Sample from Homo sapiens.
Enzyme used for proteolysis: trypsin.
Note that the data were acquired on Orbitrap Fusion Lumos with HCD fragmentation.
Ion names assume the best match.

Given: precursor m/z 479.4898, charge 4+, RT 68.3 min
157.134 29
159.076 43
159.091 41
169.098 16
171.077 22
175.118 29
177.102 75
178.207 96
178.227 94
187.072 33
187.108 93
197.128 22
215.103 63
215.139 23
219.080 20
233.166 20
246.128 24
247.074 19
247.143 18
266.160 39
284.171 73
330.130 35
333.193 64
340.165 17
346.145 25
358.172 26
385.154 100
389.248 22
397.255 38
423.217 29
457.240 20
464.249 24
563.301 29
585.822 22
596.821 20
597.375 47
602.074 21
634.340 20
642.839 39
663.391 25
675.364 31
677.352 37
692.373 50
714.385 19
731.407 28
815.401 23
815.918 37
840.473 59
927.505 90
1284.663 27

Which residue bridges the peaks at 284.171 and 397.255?
It works out to 113.084, which fits leucine or isoleucine (L/I) (residue mass 113.084).

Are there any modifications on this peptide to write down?
Yes, this peptide carries a diglycine remnant of ubiquitin on K8.

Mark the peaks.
[(159.08, "a2"), (159.09, "imm W"), (187.07, "b2"), (266.16, "y2-H2O"), (284.17, "y2"), (330.13, "int DVD"), (346.15, "int VDM"), (397.26, "y3"), (457.24, "int VDK[GG]"), (464.25, "y8 2+"), (597.38, "y5"), (642.84, "y10 2+"), (692.37, "y11 2+"), (815.40, "y13 2+"), (840.47, "y7"), (927.51, "y8"), (1284.66, "y10")]

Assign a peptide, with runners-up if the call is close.
ADVDMVDK[GG]SGWSLLHK
Reliability: very high, 99%
Alternative assignments: none close

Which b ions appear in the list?
b2.

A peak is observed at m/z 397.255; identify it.
The peak at m/z 397.255 is the ion y3, which here means the last 3 residues (LHK), charge 1+.